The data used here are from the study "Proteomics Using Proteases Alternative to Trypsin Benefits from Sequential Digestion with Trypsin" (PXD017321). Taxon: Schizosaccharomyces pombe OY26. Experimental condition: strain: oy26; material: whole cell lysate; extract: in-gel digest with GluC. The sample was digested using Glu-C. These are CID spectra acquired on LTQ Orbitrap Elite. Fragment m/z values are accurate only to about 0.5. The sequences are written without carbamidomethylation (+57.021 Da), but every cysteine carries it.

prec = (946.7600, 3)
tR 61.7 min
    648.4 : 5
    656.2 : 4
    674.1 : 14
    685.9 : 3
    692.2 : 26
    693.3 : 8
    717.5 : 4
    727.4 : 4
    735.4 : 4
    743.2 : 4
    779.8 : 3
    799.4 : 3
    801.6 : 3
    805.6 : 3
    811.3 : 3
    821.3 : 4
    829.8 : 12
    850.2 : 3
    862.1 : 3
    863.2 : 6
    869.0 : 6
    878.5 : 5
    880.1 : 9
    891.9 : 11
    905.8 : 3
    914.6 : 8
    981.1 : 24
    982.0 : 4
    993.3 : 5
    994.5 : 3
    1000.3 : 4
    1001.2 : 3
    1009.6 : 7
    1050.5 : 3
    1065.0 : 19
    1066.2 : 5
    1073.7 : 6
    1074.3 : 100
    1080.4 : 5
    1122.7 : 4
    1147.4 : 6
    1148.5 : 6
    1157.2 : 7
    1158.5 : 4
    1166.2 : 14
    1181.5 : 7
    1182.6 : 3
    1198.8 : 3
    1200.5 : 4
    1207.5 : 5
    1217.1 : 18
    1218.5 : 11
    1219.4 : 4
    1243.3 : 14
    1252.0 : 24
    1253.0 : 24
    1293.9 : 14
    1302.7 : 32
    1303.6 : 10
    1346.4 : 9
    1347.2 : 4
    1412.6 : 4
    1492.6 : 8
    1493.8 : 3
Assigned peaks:
  692.2 y7+
  821.3 y8+ +E
  993.3 y10+ +N(deam)G
  1080.4 y11+ +S
  1181.5 y12+ +T
  1492.6 y15+ +PDV
  735.4 b7+
  1147.4 b11+
  1218.5 b12+ +A
  829.8 b16++
  880.1 b17++ +T
  981.1 b19++ +SN(deam)
  1009.6 b20++ +G
  1074.3 b21++ +E
  1166.2 b23++ +PS
  1252.0 b25++ +TA
  1302.7 b26++ +T
  1200.5 b12-H2O+
  1065.0 b21-H2O++
  674.1 b13++ or y7-H2O+
  1293.9 b26-H2O++ or b26-NH3++
  1346.4 b27++ or b13+
  693.3 y7+ 13C
  1182.6 y12+ 13C
  1219.4 b12+ 13C
Top hit: TSKTDDSPVTDAKPDVTSN(deam)GEPSTATSE
Conf.: 0.98
Modified residues: deamidation on N19; Elemental formula: C114H184N30O54; Theoretical neutral mass: 2837.2574 Da; Matched intensity: 63%; Order not shown by the fragments: T1-S7, P8-D11, P14-V16, P22-S23, T24-A25, S27-E28